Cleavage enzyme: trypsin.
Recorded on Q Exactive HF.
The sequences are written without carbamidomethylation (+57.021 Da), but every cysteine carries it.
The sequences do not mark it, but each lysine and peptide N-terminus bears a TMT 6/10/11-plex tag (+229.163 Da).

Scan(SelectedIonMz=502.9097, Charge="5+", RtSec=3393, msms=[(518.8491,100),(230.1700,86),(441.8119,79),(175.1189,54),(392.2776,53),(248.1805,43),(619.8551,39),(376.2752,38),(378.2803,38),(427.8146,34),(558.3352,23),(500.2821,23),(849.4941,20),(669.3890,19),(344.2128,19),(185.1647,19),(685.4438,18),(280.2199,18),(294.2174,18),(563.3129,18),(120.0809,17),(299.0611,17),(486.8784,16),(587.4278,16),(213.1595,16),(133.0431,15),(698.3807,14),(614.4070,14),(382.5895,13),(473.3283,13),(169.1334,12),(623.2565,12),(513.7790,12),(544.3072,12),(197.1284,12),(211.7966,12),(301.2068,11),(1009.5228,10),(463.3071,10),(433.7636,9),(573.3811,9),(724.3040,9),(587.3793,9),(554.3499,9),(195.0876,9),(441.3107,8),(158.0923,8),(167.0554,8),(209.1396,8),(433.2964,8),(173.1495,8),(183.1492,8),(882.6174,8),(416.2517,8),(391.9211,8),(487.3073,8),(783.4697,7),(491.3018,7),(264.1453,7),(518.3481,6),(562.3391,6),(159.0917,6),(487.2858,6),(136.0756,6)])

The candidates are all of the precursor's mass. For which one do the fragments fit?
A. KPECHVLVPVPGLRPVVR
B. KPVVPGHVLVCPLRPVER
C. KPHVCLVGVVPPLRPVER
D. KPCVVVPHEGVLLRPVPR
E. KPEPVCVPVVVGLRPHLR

B, that is, KPVVPGHVLVCPLRPVER. Count of matched b and y ions: 5 for A, 15 for B, 5 for C, 3 for D and 4 for E.

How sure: 0.99
Fragment ions: 175.1189 = y1 | 500.2821 = y4 | 433.7636 = y7++ | 513.7790 = y8++ | 563.3129 = y9++ | 619.8551 = y10++ | 669.3890 = y11++ | 587.4278 = b1 | 294.2174 = b1++ | 392.2776 = b3++ | 882.6174 = b4 | 441.8119 = b4++ | 518.8491 = b6++ | 587.3793 = b7++ | 391.9211 = b7+++ | 158.0923 = y1-NH3 | 849.4941 = y7-NH3 | 1009.5228 = y8-NH3 | 433.2964 = b4-NH3++ | 169.1334 = internal-PV-CO | 185.1647 = internal-VL-CO | 195.0876 = internal-GH | 197.1284 = internal-PV | 213.1595 = internal-VL | 133.0431 = imm(C(cam)) | 230.1700 = cleaved tag